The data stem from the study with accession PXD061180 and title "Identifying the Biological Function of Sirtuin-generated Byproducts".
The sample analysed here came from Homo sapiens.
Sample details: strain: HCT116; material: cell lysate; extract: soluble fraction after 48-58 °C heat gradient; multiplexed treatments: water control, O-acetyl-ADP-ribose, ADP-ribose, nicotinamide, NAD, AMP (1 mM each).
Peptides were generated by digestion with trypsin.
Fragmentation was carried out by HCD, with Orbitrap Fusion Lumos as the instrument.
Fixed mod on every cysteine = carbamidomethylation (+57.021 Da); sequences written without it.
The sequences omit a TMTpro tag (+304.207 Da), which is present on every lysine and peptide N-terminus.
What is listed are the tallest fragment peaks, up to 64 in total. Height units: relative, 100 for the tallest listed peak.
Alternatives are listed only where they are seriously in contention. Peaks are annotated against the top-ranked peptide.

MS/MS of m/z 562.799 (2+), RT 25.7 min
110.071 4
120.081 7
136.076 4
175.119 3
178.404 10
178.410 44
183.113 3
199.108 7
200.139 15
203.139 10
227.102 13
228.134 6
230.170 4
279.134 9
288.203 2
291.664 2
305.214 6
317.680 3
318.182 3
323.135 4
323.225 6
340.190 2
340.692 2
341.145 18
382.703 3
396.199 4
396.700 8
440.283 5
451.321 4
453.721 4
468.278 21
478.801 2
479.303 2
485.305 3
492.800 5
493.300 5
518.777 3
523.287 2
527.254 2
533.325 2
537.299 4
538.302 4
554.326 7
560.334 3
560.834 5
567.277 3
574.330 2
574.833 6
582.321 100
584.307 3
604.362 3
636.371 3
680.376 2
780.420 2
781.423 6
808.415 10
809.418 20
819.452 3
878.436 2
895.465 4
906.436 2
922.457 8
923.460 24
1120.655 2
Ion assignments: 203.139 -> y(2)+ +LA | 468.278 -> b(1)+ +Y | 582.321 -> b(2)+ +N | 808.415 -> b(4)+ +PE | 922.457 -> b(5)+ +N | 440.283 -> a(1)+ | 554.326 -> a(2)+ | 780.420 -> a(4)+ | 323.135 -> int(NPE-H2O) | 341.145 -> int(NPE) | 136.076 -> Y immonium | 305.214 -> tag ion
Best hit: YNPENLA
Probability: 85%
Other candidates: another sequence or form [15%]
Mods: only the fixed ones
Monoisotopic mass: 1123.5834 Da
Cleavages seen: 4 of 6
From protein: Eukaryotic translation initiation factor 3 subunit K (EIF3K, Q9UBQ5)
Protein positions: 21-27
Species: Homo sapiens
Measured neutral mass: 1123.583 Da
Peptide ends: one end was not made by the enzyme
Residues whose order the peaks leave open: P3-E4, L6-A7